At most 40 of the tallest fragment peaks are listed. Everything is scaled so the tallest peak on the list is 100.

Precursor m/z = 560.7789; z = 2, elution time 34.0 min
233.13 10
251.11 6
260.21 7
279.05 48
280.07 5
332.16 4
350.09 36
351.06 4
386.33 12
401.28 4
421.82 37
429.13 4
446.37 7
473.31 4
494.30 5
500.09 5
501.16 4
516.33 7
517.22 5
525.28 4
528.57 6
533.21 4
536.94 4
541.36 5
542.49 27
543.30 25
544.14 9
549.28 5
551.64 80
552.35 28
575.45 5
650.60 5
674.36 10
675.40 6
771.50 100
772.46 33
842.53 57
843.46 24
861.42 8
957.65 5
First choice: YDAPVEADLK
Confidence: 0.99
PTMs: none; Elemental formula: C50H77N11O18; Calculated mass: 1119.5448 Da; Error: -1.4 ppm; Matched intensity: 74%; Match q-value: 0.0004; Measured neutral mass: 1119.543 Da; Residues the ladder does not order: A7-D8, L9-K10
Explained peaks:
| m/z | ion |
|---|---|
| 260.21 | y2 +LK |
| 446.37 | y4 +AD |
| 575.45 | y5 +E |
| 674.36 | y6 +V |
| 771.50 | y7 +P |
| 386.33 | y7²⁺ |
| 842.53 | y8 +A |
| 421.82 | y8²⁺ |
| 957.65 | y9 +D |
| 279.05 | b2 +YD |
| 350.09 | b3 +A |
| 675.40 | b6 +PVE |
| 861.42 | b8 +AD |
| 332.16 | b3-H2O |
| 251.11 | a2 |
| 551.64 | prec-H2O²⁺ |
| 351.06 | b3 13C |
| 772.46 | y7 13C |
| 843.46 | y8 13C |

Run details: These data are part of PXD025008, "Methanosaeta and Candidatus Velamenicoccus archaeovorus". Experimental condition: run type: fraction series; organism: Methanosaeta and Candidatus Velamenicoccus archaeovorus (enrichment culture); material: cells; medium: methanogenic medium with limonene as carbon source; fraction: gel slice 01. Proteins were proteolysed with trypsin. The measurements used LTQ Orbitrap Velos as the mass spectrometer and CID for fragmentation. Fragment masses are of low resolution, good to about 0.5 m/z.